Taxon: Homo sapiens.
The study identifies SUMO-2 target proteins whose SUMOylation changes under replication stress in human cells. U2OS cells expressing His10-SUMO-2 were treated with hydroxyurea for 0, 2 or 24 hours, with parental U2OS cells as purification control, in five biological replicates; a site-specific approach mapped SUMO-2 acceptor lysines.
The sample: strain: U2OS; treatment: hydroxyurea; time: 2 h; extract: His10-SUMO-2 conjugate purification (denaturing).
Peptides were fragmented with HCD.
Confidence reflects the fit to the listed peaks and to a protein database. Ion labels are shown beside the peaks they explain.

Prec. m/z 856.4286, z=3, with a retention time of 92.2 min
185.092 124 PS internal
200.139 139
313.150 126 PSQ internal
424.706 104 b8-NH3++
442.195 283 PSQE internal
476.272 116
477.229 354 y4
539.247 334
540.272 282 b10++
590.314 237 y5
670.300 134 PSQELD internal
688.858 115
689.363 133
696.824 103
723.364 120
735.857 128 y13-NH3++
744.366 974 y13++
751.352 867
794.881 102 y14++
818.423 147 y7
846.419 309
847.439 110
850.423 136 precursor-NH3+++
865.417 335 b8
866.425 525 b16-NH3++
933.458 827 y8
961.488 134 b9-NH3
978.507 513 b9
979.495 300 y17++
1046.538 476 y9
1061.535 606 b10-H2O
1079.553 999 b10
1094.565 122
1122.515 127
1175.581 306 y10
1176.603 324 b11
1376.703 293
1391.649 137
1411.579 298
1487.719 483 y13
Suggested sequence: ALDATHQQLTPSQELDDLIDSQK isolated at M+1 - 90%
Modified residues: none
Molecular formula: C108H176N30O42
Calculated mass: 2565.2558 Da
Explained intensity: 73%
Cleavages seen: 11 of 22
Protein: Zinc finger protein 281 (ZNF281, Q9Y2X9)
Position in protein: 751-773
Species: Homo sapiens
Neutral mass: 2566.264 Da (M+1 peak)
Order not shown by the fragments: A1-H6, S12-Q13, D17-L18, D20-K23